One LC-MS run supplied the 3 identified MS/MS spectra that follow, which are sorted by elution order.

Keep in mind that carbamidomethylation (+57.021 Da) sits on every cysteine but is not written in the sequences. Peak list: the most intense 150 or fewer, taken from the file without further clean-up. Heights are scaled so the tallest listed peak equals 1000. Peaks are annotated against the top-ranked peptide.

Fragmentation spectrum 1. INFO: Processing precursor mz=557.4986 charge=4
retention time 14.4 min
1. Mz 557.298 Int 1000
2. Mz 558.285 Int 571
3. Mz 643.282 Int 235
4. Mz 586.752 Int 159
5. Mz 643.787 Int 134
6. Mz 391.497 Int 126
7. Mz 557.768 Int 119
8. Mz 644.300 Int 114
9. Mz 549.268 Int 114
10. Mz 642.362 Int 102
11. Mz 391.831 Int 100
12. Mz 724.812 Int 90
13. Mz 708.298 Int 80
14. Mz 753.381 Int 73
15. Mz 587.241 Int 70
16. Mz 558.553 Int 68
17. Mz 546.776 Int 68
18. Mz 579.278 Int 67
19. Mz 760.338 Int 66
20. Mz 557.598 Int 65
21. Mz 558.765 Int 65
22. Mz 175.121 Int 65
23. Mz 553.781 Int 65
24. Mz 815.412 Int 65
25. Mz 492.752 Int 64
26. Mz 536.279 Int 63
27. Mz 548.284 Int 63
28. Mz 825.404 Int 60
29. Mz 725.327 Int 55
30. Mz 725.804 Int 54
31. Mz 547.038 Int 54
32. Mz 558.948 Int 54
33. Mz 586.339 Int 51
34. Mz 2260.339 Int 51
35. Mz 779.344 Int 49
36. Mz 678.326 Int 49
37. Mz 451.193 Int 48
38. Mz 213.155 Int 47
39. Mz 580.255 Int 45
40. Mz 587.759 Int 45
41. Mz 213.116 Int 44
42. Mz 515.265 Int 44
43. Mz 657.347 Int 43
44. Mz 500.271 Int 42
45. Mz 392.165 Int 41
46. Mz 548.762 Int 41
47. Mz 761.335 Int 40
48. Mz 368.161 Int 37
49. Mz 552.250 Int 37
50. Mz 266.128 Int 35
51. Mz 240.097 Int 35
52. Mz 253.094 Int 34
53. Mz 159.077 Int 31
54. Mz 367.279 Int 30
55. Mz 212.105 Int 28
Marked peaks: 643.282 is b10 2+ | 586.752 is b9 2+ | 643.787 is b10 2+ M+1 | 391.497 is b9 3+ | 391.831 is b9 3+ M+1 | 724.812 is b11 2+ | 708.298 is y5 | 760.338 is b12 2+ | 175.121 is y1 | 779.344 is y6 | 451.193 is y3 | 515.265 is y4-CH4SO | 392.165 is b9 3+ M+2 | 266.128 is b2
Hits:
* HQHMHDRDDLYAEQM[Oxidation]ER (0.90)
Explained intensity: 25%
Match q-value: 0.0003
Protein match: FACT complex subunit SPT16 (SUPT16H, Q9Y5B9)

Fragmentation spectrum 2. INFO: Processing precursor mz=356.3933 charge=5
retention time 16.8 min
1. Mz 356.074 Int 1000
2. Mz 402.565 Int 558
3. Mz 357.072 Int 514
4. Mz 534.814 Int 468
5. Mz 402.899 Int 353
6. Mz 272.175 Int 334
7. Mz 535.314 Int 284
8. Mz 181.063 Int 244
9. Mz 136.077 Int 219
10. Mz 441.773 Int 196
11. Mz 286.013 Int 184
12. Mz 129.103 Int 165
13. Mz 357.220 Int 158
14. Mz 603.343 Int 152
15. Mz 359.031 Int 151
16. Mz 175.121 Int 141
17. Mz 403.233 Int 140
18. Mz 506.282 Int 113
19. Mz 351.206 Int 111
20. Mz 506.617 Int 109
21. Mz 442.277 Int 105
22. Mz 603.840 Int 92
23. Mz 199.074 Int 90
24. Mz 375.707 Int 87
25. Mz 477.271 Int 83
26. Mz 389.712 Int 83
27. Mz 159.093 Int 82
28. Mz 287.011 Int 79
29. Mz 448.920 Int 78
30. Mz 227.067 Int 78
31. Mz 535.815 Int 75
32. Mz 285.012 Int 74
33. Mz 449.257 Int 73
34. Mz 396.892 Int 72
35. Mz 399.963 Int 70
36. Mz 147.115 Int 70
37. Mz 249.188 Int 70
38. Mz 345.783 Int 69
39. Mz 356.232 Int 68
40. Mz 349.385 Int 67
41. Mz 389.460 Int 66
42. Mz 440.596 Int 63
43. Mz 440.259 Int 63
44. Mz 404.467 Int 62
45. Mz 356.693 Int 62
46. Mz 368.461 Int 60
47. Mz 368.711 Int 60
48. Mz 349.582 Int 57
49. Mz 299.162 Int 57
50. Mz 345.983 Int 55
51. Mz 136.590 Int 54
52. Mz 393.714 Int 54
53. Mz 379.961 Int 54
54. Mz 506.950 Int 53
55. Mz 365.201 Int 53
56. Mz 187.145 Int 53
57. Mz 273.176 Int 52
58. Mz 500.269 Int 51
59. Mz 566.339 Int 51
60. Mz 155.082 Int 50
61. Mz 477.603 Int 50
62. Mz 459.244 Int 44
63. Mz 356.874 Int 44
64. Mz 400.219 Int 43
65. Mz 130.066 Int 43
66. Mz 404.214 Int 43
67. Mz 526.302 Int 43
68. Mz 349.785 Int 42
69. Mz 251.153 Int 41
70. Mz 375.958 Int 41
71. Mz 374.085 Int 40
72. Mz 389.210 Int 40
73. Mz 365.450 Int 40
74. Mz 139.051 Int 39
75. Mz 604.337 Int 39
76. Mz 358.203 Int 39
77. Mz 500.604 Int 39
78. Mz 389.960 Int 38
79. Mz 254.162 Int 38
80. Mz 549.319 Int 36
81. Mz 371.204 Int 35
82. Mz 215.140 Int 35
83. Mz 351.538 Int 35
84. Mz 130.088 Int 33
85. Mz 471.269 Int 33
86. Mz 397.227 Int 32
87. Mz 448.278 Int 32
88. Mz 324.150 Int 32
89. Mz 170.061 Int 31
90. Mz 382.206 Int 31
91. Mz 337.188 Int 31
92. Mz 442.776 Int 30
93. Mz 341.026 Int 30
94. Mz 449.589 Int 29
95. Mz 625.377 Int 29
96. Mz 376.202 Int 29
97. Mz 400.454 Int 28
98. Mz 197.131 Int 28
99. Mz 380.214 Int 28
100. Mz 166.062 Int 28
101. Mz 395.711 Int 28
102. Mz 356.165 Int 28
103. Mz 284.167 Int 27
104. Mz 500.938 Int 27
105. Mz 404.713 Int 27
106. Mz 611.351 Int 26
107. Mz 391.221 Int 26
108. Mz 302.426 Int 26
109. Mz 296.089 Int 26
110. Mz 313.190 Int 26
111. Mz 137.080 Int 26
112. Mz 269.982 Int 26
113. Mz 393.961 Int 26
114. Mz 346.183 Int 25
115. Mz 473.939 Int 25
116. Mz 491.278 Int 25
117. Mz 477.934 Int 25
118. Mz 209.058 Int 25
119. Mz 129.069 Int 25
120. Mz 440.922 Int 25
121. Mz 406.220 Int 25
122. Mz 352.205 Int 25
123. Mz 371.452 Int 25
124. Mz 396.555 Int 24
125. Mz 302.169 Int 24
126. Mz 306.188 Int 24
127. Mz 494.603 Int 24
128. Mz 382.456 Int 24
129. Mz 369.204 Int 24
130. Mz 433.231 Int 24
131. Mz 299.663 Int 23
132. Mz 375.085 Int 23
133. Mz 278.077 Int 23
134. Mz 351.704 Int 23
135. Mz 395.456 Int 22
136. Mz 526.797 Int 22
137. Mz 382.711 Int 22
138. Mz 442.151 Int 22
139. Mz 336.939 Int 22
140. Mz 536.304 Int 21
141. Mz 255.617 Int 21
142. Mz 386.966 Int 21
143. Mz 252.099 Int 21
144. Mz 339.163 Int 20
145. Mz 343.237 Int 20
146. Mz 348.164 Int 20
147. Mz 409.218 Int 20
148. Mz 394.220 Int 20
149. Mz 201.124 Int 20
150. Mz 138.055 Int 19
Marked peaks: 402.565 is y9 3+ | 534.814 is y8 2+ | 402.899 is y9 3+ M+1 | 272.175 is y2 | 535.314 is y8 2+ M+1 | 441.773 is y7 2+ | 603.343 is y9 2+ | 175.121 is y1 | 403.233 is y9 3+ M+2 | 442.277 is y7 2+ M+1 | 603.840 is y9 2+ M+1 | 159.093 is W immonium | 227.067 is b2-H2O | 535.815 is y8 2+ M+2 | 440.596 is y10 3+ M+1 | 440.259 is y10 3+ | 136.590 is y2 2+ | 273.176 is y2 M+1 | 526.302 is y8-NH3 2+ | 604.337 is y9 2+ M+2 | 254.162 is y2-H2O | 442.776 is y7 2+ M+2 | 625.377 is y5 | 313.190 is y5 2+ | 473.939 is y11 3+
Hits:
* EDNTIHWTRPQKPR (0.99)
Explained intensity: 32%
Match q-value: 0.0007
Protein match: Alpha-2-macroglobulin (A2M, Q7SIH1)

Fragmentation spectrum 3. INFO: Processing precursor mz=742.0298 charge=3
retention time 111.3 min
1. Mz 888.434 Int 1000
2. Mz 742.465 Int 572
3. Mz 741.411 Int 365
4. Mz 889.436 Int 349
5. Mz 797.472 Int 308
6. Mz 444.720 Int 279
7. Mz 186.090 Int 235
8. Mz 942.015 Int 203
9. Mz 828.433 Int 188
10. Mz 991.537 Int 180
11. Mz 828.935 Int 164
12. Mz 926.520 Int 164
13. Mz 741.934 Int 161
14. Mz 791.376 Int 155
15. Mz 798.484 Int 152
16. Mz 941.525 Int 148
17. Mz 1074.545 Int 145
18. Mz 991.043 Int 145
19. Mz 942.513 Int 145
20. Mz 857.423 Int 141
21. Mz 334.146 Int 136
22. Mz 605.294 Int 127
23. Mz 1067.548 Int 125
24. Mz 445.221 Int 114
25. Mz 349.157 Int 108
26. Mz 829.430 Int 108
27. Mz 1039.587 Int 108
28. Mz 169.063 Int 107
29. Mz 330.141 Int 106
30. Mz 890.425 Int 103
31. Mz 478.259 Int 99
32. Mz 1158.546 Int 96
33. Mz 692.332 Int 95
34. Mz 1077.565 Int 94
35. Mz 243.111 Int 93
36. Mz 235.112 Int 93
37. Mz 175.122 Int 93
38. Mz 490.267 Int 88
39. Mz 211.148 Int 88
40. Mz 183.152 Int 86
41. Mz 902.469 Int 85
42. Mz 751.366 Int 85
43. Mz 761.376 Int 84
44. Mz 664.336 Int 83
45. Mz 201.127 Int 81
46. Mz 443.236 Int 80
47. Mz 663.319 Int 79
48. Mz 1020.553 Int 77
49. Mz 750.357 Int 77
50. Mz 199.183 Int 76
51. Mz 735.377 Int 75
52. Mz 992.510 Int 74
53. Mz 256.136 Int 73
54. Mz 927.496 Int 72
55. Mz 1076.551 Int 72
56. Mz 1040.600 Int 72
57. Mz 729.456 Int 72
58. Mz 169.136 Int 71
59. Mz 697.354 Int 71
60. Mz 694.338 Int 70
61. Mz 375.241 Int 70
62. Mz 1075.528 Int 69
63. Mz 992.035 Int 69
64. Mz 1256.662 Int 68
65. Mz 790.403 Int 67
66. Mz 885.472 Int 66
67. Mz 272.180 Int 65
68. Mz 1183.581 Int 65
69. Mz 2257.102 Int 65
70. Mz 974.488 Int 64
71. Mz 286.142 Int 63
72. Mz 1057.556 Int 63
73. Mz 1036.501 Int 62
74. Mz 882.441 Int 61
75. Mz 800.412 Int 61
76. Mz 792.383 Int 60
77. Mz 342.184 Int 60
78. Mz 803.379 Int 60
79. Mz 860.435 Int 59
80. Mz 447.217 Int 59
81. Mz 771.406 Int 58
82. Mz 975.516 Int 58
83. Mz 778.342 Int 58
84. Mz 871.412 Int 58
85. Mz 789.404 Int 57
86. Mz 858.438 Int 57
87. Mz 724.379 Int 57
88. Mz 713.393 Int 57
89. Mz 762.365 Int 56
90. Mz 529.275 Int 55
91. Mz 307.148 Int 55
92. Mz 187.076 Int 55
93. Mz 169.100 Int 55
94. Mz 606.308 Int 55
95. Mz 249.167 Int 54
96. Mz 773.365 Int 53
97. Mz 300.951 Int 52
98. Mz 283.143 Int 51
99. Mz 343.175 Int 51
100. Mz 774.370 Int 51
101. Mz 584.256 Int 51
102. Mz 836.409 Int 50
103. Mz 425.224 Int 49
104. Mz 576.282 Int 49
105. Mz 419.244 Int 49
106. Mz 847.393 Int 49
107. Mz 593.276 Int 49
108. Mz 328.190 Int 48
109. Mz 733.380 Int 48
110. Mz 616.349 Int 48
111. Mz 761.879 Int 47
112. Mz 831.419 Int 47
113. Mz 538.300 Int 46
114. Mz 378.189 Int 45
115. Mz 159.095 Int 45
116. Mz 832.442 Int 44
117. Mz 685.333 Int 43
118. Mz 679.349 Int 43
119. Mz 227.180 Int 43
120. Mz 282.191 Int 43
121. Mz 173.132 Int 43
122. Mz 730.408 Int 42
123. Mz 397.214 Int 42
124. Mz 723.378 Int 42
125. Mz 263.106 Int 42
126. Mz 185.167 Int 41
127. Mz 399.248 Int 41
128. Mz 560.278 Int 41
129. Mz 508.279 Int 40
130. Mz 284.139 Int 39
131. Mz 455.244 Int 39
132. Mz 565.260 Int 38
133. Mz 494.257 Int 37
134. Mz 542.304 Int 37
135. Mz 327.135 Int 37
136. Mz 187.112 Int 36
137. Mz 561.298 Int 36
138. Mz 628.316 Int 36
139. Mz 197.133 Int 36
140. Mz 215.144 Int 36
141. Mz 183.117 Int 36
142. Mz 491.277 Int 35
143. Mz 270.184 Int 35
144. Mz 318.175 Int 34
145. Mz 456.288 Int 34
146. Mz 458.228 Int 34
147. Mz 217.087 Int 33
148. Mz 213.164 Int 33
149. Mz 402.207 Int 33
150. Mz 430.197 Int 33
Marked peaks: 888.434 is y7 | 889.436 is y7 M+1 | 444.720 is y7 2+ | 791.376 is y6 | 1074.545 is y9 | 334.146 is b3 | 605.294 is y5 | 445.221 is y7 2+ M+1 | 169.063 is b2-H2O | 175.122 is y1 | 490.267 is y4 | 663.319 is b6 | 375.241 is y3 | 1075.528 is y19-NH3 2+ | 792.383 is y6 M+1 | 778.342 is b7 | 871.412 is y7-NH3 | 187.076 is b2 | 773.365 is y6-H2O | 774.370 is y6-H2O M+1 | 576.282 is b5 | 159.095 is W immonium | 494.257 is y8 2+
Hits:
* GEFLESDSVSVSVPWDDSLR (0.90)
Explained intensity: 25%
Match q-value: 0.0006
Protein match: Nestin (NES, P48681)

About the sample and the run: The sample derives from Homo sapiens. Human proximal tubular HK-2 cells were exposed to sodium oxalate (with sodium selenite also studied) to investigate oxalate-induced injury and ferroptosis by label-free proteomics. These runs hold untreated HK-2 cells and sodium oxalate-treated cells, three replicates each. Urea lysis, FASP trypsin digestion; nanoLC (EASY nLC 1200, 30 cm C18, 150 min gradient) on Q Exactive HF-X, data-dependent acquisition, HCD top 60. The protease here was trypsin. Precursors were fragmented using HCD.